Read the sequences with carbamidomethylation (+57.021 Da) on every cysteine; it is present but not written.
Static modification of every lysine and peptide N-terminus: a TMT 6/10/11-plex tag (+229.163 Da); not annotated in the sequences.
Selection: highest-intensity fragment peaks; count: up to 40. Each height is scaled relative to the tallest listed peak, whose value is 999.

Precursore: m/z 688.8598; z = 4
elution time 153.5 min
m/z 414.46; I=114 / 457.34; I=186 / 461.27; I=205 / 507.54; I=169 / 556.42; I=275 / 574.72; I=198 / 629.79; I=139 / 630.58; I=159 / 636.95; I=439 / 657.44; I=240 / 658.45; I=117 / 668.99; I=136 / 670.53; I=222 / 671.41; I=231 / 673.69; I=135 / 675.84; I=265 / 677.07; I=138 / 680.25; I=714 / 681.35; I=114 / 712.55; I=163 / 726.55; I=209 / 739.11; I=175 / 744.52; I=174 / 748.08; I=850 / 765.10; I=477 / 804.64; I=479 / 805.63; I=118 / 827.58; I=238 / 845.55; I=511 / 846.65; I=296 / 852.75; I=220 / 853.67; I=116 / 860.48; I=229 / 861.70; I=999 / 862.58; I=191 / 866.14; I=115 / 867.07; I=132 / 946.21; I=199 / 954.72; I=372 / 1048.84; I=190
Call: LNVTSTWNLASPLLSVNVDGTQR with a calcium ion in place of two protons (+37.947 Da); the site is not settled
Conf.: 0.90
From protein: Propionyl-CoA carboxylase alpha chain, mitochondrial (Pcca, Q91ZA3)
Taxon: Mus musculus
Observed mass: 2751.410 Da
What each peak is: 457.34 is b(2); 461.27 is y(4); 556.42 is b(3); 657.44 is b(4); 658.45 is b(4) M+1; 668.99 is y(12)++; 712.55 is y(13)++; 726.55 is b(5)-H2O; 744.52 is b(5); 748.08 is y(14)++; 804.64 is y(15)++; 845.55 is b(6); 846.65 is b(6) M+1; 861.70 is y(16)++; 954.72 is y(17)++; 1048.84 is y(19)++

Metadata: Organism: Mus musculus. Sample conditions: strain: RAW 264.7; material: macrophage cells; extract: streptavidin enrichment of probe-crosslinked proteins. Proteins were proteolysed with trypsin. Fragment ions were generated by CID. Fragment m/z values are accurate only to about 0.5.